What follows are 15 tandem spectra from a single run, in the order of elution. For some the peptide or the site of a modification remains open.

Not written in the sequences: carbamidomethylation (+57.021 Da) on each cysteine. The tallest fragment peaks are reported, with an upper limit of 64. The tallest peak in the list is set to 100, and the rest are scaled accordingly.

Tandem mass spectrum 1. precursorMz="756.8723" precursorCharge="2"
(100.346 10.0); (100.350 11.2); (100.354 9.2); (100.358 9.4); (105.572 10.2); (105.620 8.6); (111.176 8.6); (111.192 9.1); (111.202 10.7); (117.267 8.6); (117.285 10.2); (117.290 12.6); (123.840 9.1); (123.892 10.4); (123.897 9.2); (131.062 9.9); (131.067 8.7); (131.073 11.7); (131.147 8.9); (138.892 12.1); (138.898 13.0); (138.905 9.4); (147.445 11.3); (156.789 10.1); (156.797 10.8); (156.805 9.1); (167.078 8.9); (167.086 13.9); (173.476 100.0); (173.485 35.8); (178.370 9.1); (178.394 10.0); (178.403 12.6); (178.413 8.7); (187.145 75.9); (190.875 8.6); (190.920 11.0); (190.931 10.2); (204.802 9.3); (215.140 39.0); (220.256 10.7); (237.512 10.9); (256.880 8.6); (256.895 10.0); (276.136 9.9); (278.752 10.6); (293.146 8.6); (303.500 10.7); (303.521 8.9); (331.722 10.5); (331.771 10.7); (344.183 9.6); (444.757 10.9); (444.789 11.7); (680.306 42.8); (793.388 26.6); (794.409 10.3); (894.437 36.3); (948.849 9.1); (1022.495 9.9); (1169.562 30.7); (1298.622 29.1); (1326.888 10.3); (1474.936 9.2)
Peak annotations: 680.306 = y6 | 793.388 = y7 | 894.437 = y8 | 1022.495 = y9 | 1169.562 = y10 | 215.140 = b2 | 344.183 = b3 | 187.145 = a2
Assignment: TIEFQTLSTCNAK
Certainty: confident, 99%
Taxon: Nitratidesulfovibrio vulgaris

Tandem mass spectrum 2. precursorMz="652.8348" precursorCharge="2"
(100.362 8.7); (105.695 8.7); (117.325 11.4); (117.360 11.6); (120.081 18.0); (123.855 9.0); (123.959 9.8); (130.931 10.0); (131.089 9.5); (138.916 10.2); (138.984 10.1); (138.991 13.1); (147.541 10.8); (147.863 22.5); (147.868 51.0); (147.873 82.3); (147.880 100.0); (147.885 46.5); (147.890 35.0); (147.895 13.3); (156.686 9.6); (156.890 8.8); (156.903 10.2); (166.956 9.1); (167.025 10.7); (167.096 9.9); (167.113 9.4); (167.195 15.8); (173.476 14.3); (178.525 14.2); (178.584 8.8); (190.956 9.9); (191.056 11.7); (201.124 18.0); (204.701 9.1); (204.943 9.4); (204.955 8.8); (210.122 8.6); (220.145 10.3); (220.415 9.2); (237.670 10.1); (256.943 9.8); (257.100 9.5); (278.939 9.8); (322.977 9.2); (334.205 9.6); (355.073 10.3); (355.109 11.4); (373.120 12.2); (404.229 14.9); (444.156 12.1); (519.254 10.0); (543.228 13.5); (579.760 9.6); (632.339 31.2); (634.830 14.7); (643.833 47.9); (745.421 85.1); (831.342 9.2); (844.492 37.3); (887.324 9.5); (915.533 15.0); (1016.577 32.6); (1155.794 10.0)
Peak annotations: 404.229 = y4 | 519.254 = y5 | 632.339 = y6 | 745.421 = y7 | 844.492 = y8 | 915.533 = y9 | 1016.577 = y10 | 373.120 = b3-NH3 | 444.156 = b4-NH3 | 543.228 = b5-NH3 | 643.833 = parent-H2O++
Assignment: QCTAVLLDTAGR
Certainty: confident, 99%
Taxon: Nitratidesulfovibrio vulgaris

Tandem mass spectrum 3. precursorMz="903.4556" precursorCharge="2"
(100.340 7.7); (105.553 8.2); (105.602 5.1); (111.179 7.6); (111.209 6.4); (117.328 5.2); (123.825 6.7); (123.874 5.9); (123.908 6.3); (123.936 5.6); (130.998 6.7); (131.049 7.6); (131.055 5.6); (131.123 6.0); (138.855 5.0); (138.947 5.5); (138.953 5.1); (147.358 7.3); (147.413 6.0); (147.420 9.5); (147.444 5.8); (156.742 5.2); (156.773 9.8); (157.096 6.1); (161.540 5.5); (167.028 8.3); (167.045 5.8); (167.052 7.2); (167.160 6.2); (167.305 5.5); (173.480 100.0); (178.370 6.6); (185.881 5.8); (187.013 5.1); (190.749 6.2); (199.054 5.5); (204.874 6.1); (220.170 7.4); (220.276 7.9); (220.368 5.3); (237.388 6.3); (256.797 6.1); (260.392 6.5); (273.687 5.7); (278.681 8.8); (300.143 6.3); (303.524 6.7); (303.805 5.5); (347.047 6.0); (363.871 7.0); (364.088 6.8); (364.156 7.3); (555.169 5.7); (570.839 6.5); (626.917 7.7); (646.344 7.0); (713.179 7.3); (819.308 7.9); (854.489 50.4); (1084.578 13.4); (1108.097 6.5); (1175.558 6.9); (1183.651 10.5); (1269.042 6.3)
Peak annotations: 854.489 = y9 | 1084.578 = y11 | 1183.651 = y12
Assignment: GTYTAEVTEPGLAGVQGR
Certainty: tentative, 60%

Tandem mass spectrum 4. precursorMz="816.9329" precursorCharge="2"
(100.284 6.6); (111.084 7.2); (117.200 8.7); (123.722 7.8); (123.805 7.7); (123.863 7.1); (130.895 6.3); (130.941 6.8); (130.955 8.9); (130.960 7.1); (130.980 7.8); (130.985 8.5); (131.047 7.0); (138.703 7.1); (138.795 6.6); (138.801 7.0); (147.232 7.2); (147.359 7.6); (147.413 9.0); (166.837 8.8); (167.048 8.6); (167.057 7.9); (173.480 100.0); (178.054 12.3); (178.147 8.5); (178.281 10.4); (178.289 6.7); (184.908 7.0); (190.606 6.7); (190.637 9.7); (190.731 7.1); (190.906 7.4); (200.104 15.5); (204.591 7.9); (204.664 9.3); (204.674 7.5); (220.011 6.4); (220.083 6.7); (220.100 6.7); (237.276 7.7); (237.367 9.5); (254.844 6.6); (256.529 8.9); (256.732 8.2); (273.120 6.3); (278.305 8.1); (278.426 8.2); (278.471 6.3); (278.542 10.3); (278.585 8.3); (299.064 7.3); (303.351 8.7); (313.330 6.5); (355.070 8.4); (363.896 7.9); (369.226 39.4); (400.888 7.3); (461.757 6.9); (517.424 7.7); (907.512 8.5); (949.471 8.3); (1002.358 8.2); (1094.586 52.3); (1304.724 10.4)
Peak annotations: 369.226 = y3 | 1094.586 = y10 | 1304.724 = y12 | 200.104 = b2
Assignment: AQEPIPDVVVTDPPR
Certainty: fairly confident, 90%
Taxon: Nitratidesulfovibrio vulgaris

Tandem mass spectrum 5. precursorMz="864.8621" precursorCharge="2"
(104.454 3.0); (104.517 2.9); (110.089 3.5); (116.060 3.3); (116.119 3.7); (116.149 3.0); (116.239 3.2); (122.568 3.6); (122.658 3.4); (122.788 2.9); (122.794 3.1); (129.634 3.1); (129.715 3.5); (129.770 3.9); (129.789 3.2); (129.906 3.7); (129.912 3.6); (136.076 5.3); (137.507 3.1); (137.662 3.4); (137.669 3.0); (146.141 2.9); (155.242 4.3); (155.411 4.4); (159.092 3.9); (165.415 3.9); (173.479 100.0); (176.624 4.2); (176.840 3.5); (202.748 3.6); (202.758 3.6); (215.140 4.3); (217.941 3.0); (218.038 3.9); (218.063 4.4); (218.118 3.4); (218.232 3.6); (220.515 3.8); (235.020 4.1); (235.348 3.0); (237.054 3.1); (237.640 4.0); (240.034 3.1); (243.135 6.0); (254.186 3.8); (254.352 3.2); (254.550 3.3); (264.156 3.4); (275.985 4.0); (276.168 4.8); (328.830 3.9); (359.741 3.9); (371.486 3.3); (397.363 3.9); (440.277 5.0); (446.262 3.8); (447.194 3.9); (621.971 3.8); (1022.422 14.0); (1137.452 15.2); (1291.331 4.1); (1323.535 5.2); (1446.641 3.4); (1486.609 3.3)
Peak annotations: 276.168 = y2 | 1022.422 = y10 | 1137.452 = y11 | 1323.535 = y12 | 1486.609 = y13 | 243.135 = b2 | 215.140 = a2 | 136.076 = imm. Y | 159.092 = imm. W
Assignment: EIYWDGDDAAMADTR
Certainty: fairly confident, 90%
Taxon: Nitratidesulfovibrio vulgaris

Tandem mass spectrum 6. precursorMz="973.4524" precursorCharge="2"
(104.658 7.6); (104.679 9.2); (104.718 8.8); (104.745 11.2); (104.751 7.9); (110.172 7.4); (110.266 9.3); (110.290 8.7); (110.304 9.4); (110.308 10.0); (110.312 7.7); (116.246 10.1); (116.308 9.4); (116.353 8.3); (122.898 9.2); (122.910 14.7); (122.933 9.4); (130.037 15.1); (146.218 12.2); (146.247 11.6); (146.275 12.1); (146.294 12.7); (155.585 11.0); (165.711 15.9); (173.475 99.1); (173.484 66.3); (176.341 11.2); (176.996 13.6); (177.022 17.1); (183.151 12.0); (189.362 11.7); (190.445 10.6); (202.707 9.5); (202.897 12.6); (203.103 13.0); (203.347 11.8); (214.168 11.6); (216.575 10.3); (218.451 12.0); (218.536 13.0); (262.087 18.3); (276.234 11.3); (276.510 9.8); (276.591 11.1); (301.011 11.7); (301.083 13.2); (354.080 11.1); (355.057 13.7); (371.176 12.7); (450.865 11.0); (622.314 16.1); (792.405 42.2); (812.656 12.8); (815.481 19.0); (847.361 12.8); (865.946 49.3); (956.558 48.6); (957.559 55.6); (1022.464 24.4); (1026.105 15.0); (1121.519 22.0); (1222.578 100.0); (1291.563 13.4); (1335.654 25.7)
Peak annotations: 792.405 = y7 | 1022.464 = y9 | 1121.519 = y10 | 1222.578 = y11 | 1335.654 = y12 | 262.087 = b2
Assignment: TCTTFLTVDDGIVCTSR
Certainty: fairly confident, 90%
Taxon: Nitratidesulfovibrio vulgaris

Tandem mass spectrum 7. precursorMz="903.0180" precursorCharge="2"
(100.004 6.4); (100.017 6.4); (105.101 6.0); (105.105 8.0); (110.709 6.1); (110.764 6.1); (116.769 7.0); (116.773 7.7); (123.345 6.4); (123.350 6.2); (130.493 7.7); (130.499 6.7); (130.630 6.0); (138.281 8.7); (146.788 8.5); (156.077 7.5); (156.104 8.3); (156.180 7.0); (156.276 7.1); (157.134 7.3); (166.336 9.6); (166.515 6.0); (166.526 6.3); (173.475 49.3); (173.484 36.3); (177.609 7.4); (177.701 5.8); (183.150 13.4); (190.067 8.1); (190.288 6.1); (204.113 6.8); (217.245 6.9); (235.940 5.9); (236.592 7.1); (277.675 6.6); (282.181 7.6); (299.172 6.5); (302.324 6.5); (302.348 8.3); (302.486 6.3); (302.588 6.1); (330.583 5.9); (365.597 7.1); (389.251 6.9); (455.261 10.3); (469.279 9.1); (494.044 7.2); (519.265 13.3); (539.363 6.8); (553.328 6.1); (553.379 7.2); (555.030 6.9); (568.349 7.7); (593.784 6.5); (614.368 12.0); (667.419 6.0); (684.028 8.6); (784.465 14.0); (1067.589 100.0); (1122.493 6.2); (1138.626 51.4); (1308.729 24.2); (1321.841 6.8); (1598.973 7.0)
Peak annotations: 614.368 = y6 | 784.465 = y8 | 1067.589 = y11 | 1138.626 = y12 | 1308.729 = y14 | 667.419 = b7 | 282.181 = LAP internal | 299.172 = VAQ internal
Assignment: VVVAQGLAPADAVPALSAR
Certainty: fairly confident, 90%
Taxon: Nitratidesulfovibrio vulgaris

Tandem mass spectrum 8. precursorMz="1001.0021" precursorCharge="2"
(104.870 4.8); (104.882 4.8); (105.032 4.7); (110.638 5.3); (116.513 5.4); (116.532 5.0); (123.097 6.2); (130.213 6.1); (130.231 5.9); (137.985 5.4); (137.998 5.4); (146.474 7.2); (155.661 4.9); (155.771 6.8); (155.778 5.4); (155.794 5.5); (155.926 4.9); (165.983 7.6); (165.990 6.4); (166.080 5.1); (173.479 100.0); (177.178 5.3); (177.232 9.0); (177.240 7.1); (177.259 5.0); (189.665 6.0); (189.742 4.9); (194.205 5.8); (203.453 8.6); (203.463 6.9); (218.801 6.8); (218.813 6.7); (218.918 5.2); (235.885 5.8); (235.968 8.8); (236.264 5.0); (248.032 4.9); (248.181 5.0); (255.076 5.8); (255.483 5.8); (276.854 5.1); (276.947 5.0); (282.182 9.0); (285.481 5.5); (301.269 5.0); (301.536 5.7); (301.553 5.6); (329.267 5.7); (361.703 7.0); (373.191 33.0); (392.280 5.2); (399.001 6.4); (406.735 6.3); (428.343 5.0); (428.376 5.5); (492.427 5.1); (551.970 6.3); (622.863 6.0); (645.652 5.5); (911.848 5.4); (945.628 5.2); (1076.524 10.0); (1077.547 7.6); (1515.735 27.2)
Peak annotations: 1076.524 = y10 | 1515.735 = y15 | 373.191 = b3
Assignment: LVCLPDGGISLEAATAEER
Certainty: tentative, 60%

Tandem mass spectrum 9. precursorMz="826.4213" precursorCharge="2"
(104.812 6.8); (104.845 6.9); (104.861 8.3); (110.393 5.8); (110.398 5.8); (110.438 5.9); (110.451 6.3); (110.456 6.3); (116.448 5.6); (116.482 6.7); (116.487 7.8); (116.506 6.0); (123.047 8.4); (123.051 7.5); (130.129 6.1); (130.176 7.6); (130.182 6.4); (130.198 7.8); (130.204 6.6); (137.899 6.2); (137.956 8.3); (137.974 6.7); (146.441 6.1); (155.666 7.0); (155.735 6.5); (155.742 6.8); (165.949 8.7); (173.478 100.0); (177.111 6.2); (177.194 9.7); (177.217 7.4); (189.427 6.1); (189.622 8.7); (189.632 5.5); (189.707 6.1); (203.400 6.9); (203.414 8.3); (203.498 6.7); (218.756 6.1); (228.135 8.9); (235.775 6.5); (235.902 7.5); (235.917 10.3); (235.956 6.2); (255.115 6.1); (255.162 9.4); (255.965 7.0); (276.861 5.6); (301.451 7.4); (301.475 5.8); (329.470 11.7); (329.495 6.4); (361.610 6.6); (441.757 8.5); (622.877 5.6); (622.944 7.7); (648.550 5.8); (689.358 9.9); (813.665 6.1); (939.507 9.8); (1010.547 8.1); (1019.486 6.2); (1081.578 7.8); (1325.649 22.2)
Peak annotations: 689.358 = y7 | 939.507 = y9 | 1010.547 = y10 | 1081.578 = y11 | 1325.649 = y13 | 228.135 = b3
Assignment: GGLVDEAALHDALASGR
Certainty: fairly confident, 90%
Taxon: Nitratidesulfovibrio vulgaris

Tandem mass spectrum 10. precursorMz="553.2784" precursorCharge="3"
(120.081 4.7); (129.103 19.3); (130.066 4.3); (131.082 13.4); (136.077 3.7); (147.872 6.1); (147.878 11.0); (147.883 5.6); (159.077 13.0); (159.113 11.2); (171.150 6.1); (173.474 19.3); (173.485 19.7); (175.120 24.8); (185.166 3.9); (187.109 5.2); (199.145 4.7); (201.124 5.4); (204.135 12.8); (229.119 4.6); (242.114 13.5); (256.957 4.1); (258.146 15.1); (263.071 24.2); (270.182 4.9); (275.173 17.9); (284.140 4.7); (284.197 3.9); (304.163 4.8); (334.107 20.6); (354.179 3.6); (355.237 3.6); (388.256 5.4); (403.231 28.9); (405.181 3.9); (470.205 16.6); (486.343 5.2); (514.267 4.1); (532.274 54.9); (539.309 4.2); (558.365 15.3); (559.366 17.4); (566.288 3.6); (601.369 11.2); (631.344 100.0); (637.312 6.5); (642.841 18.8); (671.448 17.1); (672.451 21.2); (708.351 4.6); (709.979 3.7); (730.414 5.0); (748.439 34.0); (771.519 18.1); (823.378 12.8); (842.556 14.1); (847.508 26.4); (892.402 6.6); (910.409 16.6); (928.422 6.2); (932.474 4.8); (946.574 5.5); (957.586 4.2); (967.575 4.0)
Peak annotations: 175.120 = y1 | 304.163 = y2 | 403.231 = y3 | 532.274 = y4 | 631.344 = y5 | 730.414 = y6 | 932.474 = y8 | 928.422 = b9 | 514.267 = y4-H2O | 354.179 = b4-H2O | 637.312 = b6-H2O | 708.351 = b7-H2O | 823.378 = b8-H2O | 910.409 = b9-H2O | 159.077 = a2 | 470.205 = PWAD internal
Assignment: EGGKPWADSVVEVER
Certainty: confident, 99%
Taxon: Nitratidesulfovibrio vulgaris

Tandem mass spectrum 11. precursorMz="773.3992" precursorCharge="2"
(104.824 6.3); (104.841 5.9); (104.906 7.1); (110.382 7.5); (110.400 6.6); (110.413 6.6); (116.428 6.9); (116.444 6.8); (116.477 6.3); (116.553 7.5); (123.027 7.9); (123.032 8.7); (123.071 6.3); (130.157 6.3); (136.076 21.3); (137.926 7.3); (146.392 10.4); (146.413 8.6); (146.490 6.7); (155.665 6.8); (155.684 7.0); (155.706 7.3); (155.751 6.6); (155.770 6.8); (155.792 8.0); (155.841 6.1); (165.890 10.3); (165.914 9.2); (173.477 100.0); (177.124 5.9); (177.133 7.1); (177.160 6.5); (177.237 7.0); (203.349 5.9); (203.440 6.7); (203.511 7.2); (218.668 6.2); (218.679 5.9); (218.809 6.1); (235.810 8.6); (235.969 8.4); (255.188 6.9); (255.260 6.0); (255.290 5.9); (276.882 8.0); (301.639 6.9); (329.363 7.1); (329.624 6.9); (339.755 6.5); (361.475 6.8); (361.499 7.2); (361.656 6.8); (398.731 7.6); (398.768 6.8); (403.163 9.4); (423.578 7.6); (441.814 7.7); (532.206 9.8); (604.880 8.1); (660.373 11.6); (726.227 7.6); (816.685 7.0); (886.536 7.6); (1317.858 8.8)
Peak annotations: 660.373 = y6 | 886.536 = y8 | 403.163 = b3 | 532.206 = b4 | 136.076 = imm. Y
Assignment: [Gln->pyro-Glu]-QQYEQLINLANTK
Certainty: fairly confident, 90%
Taxon: Nitratidesulfovibrio vulgaris

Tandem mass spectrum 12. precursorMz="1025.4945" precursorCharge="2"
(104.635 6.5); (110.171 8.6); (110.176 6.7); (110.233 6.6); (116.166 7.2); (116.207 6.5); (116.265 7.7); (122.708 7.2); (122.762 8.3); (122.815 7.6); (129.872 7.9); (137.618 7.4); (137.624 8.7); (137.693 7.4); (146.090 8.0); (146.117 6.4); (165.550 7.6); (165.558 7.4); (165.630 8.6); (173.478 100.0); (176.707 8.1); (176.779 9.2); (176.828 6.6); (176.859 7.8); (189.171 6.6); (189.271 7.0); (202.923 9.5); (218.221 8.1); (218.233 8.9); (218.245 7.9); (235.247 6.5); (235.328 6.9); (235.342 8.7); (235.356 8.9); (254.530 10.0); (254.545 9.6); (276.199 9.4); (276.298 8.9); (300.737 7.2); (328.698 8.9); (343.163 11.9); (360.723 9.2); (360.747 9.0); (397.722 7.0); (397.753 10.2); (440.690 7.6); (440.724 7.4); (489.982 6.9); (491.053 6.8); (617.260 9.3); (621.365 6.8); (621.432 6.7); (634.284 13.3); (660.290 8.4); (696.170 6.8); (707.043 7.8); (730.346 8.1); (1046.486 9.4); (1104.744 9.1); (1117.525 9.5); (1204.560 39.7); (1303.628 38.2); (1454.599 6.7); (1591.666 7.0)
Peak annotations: 660.290 = y5 | 1046.486 = y8 | 1117.525 = y9 | 1204.560 = y10 | 1303.628 = y11 | 343.163 = b3 | 634.284 = b5 | 617.260 = b5-NH3 | 730.346 = b6-NH3
Assignment: IDNYQIVSASLWNCNPR
Certainty: fairly confident, 90%
Taxon: Nitratidesulfovibrio vulgaris

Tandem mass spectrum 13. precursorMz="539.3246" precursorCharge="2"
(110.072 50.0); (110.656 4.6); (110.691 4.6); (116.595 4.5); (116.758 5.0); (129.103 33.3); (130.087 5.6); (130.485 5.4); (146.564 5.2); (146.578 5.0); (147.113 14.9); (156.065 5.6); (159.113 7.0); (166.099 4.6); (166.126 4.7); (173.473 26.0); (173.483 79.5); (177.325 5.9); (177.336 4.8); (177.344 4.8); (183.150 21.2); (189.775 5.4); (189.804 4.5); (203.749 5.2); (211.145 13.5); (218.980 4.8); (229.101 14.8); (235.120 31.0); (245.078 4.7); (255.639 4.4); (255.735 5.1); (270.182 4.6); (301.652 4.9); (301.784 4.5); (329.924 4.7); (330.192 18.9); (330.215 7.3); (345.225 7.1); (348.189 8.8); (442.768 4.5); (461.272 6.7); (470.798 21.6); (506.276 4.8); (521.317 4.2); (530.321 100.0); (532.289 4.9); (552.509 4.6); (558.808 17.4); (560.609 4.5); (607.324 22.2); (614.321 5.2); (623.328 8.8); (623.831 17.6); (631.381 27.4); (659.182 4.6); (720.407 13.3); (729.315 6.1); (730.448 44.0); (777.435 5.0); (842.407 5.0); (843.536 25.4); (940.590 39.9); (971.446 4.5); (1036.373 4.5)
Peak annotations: 147.113 = y1 | 348.189 = y4 | 461.272 = y5 | 631.381 = y7 | 843.536 = y9 | 940.590 = y10 | 470.798 = y10++ | 235.120 = b2 | 129.103 = y1-H2O | 130.087 = y1-NH3 | 330.192 = b3-H2O | 530.321 = parent-H2O++ | 183.150 = PL-CO internal | 211.145 = PL internal | 270.182 = LVG internal | 110.072 = imm. H
Assignment: HPLVGIIGGSK
Certainty: confident, 99%
Taxon: Nitratidesulfovibrio vulgaris

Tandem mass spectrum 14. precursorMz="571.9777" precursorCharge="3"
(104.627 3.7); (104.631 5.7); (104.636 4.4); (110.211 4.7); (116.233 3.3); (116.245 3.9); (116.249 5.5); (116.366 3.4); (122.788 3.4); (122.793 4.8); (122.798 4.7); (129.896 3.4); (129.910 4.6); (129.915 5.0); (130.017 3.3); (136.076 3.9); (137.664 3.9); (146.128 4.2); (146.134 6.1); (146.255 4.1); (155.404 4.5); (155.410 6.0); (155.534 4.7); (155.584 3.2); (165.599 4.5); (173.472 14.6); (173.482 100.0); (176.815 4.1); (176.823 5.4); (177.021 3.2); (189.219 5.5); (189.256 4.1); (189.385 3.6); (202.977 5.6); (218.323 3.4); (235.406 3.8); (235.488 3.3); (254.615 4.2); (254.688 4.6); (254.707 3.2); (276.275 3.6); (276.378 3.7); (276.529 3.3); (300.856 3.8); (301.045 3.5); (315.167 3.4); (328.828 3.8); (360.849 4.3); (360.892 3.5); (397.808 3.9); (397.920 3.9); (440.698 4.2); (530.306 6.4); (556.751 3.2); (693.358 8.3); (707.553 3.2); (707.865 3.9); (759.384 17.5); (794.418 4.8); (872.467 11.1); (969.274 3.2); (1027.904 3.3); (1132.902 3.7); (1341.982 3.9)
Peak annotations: 759.384 = y7 | 872.467 = y8
Assignment: GGVVESTVLLGGWQSPK
Certainty: tentative, 60%

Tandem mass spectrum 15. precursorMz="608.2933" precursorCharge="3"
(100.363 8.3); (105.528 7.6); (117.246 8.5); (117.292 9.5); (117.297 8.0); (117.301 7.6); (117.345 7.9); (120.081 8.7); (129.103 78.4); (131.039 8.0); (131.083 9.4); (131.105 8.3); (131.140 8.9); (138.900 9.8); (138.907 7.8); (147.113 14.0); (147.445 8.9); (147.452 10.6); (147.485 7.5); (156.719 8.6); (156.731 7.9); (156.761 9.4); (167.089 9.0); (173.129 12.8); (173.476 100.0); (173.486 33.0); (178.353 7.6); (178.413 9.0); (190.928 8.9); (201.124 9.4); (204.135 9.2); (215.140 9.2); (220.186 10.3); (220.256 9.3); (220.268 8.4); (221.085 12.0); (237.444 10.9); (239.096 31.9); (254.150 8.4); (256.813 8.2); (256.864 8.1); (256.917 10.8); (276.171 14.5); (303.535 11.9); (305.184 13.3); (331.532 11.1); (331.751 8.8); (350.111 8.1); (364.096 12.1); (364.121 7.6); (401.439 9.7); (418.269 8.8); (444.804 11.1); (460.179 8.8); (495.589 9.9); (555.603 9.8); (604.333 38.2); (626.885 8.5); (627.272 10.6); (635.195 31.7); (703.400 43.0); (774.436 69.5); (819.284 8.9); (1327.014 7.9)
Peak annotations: 147.113 = y1 | 204.135 = y2 | 305.184 = y3 | 418.269 = y4 | 604.333 = y6 | 703.400 = y7 | 774.436 = y8 | 635.195 = b6 | 129.103 = y1-H2O | 201.124 = y4-NH3++
Assignment: CCAGGELTSIAVGELTGK
Certainty: fairly confident, 90%
Taxon: Nitratidesulfovibrio vulgaris

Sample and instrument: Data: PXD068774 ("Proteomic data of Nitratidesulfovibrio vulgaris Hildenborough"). The material is from Nitratidesulfovibrio vulgaris str. Hildenborough. Sample conditions: strain: Hildenborough DSM 644; material: whole cell pellet; treatment: no sulfamethoxazole; dose: 0 µM; medium: hydrogen, acetate, sulfate; time: day 31, late stationary phase; extract: tryptic digest of crude extract. Protein digestion was performed with trypsin. For these measurements the instrument was Orbitrap Fusion and fragmentation was done by HCD.